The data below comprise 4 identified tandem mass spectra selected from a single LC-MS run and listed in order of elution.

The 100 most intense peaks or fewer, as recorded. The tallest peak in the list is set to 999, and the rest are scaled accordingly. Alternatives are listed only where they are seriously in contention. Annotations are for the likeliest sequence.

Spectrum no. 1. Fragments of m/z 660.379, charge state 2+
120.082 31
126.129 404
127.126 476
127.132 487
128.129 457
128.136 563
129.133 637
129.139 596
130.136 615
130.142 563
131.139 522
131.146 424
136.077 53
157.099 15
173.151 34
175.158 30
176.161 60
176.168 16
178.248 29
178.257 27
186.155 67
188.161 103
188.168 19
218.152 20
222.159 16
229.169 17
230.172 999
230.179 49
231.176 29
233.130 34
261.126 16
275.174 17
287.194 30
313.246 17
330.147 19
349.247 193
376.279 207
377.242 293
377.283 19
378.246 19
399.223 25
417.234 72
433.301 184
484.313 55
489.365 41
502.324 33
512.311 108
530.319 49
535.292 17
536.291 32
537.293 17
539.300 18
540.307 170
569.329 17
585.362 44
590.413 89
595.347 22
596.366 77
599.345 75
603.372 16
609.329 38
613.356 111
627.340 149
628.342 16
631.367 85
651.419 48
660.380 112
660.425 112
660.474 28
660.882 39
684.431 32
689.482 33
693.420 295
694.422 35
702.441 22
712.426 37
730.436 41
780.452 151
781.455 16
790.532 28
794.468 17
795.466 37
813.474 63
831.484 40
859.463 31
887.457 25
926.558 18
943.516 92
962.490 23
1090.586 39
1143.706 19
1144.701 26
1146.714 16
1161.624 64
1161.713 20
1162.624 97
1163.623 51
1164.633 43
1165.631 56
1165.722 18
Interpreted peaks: y1 (376.279), y2 (433.301), y3 (596.366), y4 (693.420), y5 (780.452), y6 (943.516), b1 (377.242), b2 (540.307), b3 (627.340), b5 (887.457), b3-H2O (609.329), a1 (349.247), a2 (512.311), a3 (599.345), a5 (859.463), precursor²⁺ (660.380), imm. F (120.082), imm. Y (136.077), intact tag (230.172), reporter (126.129), reporter (127.126), reporter (127.132), reporter (128.129), reporter (128.136), reporter (129.133), reporter (129.139), reporter (130.136), reporter (130.142), reporter (131.139), reporter (131.146), intact tag iso1 (231.176), y1 iso1 (377.283), b1 iso1 (378.246), b3 iso1 (628.342), precursor²⁺ iso1 (660.882), y4 iso1 (694.422), y5 iso1 (781.455)
Matches: {"[TMT6plex]-FYSPYGK[TMT6plex]": "fairly high, 95%"}
Calculated mass: 1318.7327 Da
Explained intensity: 79%

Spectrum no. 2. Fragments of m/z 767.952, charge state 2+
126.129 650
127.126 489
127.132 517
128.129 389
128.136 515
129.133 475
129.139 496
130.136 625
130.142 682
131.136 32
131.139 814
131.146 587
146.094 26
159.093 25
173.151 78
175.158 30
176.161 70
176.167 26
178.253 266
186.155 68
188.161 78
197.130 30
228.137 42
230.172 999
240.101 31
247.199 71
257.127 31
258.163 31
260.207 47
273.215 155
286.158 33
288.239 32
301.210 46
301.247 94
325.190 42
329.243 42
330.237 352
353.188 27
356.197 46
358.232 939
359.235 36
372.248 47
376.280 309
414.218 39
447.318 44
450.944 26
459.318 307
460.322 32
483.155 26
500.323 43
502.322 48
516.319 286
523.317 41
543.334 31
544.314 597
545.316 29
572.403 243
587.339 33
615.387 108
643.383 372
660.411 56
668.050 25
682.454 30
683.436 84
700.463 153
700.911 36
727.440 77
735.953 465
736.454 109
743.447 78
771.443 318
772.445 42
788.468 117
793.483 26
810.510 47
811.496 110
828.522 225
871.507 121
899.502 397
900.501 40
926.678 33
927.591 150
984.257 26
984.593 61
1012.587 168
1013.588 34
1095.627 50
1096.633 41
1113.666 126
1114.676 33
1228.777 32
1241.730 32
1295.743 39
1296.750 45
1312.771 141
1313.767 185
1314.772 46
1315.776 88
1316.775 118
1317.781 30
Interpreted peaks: y1 (376.280), y2 (523.317), b1 (358.232), b2 (544.314), b3 (643.383), b4 (771.443), b5 (899.502), b6 (1012.587), y2-CH4SO (459.318), y3-CH4SO (572.403), y4-CH4SO (700.463), y5-CH4SO (828.522), y6-CH4SO (927.591), y7-CH4SO (1113.666), b7-CH4SO (1095.627), a1 (330.237), a2 (516.319), a3 (615.387), a4 (743.447), a5 (871.507), a6 (984.593), precursor-CH4SO²⁺ (735.953), internal VQQ (356.197), internal WVQ (414.218), imm. W (159.093), intact tag (230.172), reporter (126.129), reporter (127.126), reporter (127.132), reporter (128.129), reporter (128.136), reporter (129.133), reporter (129.139), reporter (130.136), reporter (130.142), reporter (131.136), reporter (131.139), reporter (131.146), b1 iso1 (359.235), y2-CH4SO iso1 (460.322), b2 iso1 (545.316), precursor-CH4SO²⁺ iso1 (736.454), b4 iso1 (772.445), b5 iso1 (900.501), b6 iso1 (1013.588), b7-CH4SO iso1 (1096.633), y7-CH4SO iso1 (1114.676)
Matches: {"[TMT6plex]-QWVQQLM[Oxidation]K[TMT6plex]": "fairly high, 85%"}
Calculated mass: 1533.8743 Da
Explained intensity: 81%

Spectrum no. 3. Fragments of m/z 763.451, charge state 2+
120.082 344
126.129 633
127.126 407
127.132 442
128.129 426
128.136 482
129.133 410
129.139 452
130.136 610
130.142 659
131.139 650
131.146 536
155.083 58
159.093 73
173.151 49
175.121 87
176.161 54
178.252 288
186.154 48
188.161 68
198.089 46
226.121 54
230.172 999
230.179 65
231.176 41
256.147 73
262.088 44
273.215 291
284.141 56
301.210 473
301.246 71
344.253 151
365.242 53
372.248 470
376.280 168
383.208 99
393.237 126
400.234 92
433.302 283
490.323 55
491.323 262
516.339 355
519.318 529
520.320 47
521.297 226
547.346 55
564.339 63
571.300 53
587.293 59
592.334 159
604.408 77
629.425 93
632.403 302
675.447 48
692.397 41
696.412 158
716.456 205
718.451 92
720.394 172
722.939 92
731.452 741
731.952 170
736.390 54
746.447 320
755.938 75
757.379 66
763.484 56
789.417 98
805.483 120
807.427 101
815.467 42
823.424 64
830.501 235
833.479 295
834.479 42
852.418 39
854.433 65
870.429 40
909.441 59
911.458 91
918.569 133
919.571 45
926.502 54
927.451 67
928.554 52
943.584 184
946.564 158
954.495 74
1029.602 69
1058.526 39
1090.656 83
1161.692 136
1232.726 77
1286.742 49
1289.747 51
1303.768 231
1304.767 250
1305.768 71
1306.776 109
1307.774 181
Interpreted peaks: y1 (376.280), y2 (433.302), b1 (301.210), b2 (372.248), b3 (519.318), b4 (632.403), b5 (746.447), b6 (833.479), b7 (946.564), y3-CH4SO (516.339), y4-CH4SO (629.425), y5-CH4SO (716.456), y6-CH4SO (830.501), y7-CH4SO (943.584), y8-CH4SO (1090.656), y9-CH4SO (1161.692), b6-H2O (815.467), b7-H2O (928.554), b8-CH4SO (1029.602), a1 (273.215), a2 (344.253), a3 (491.323), a4 (604.408), a5 (718.451), a6 (805.483), a7 (918.569), precursor-CH4SO²⁺ (731.452), imm. F (120.082), intact tag (230.172), reporter (126.129), reporter (127.126), reporter (127.132), reporter (128.129), reporter (128.136), reporter (129.133), reporter (129.139), reporter (130.136), reporter (130.142), reporter (131.139), reporter (131.146), intact tag iso1 (231.176), b3 iso1 (520.320), precursor-CH4SO²⁺ iso1 (731.952), b6 iso1 (834.479), a7 iso1 (919.571)
Matches: {"[TMT6plex]-AAFLNSLM[Oxidation]GK[TMT6plex]": "high, 99%"}
Calculated mass: 1524.8740 Da
Explained intensity: 74%

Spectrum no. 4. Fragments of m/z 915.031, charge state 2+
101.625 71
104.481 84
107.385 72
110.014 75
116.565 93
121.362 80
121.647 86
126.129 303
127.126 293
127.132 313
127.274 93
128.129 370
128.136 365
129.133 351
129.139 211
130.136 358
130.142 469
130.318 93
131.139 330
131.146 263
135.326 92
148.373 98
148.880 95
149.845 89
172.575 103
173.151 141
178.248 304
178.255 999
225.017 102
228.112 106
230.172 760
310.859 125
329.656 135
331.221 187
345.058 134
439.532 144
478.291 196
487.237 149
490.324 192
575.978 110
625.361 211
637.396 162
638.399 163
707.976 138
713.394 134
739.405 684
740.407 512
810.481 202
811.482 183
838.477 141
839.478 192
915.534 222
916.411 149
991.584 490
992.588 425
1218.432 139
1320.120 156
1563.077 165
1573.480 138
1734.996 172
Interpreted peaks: y2 (490.324), y3 (637.396), y7 (991.584), b1 (331.221), b2 (478.291), b3 (625.361), b4 (739.405), b5 (838.477), a5 (810.481), intact tag (230.172), reporter (126.129), reporter (127.126), reporter (127.132), reporter (128.129), reporter (128.136), reporter (129.133), reporter (129.139), reporter (130.136), reporter (130.142), reporter (131.139), reporter (131.146), b4 iso1 (740.407), a5 iso1 (811.482), y7 iso1 (992.588)
Matches: {"[TMT6plex]-TFFNVPSGIFNK[TMT6plex]": "high, 98%"}
Calculated mass: 1828.0289 Da
Explained intensity: 59%

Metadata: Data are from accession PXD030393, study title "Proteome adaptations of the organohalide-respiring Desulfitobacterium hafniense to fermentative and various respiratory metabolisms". Taxon: Desulfitobacterium hafniense DCB-2. Sample details: strain: DCB-2; material: cells; extract: OFF-Gel peptide fraction; fraction: 12. Proteolysis: trypsin. Acquisition details: instrument Orbitrap Fusion Lumos, fragmentation HCD.